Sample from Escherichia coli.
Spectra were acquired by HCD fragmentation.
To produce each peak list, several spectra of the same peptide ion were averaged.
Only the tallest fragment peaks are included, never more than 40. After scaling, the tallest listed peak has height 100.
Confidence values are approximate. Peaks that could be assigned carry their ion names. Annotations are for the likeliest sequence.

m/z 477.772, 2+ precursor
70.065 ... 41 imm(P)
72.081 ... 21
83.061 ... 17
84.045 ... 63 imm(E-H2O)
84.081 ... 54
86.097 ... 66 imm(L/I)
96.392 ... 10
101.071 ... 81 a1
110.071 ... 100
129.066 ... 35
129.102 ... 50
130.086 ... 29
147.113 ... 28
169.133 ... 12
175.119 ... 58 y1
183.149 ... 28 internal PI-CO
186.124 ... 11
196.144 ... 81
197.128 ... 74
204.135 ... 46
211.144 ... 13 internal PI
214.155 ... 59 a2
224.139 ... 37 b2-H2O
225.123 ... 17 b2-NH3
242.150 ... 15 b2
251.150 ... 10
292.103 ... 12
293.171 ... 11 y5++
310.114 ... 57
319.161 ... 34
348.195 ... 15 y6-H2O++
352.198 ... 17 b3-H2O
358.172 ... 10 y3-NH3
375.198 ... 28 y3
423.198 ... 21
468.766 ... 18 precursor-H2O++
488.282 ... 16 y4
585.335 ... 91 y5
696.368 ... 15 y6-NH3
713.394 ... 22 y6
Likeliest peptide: QIQPIAER - 99%
Modified residues: none | Elemental formula: C41H71N13O13 | Monoisotopic mass: 953.5294 Da | Intensity explained: 51% | Backbone bonds with an ion: 5 of 7 | From protein: Lactose operon repressor (lacI, P03023) | Organism: Escherichia coli | Order not fixed by the main ion series: Q1-I2, A6-E7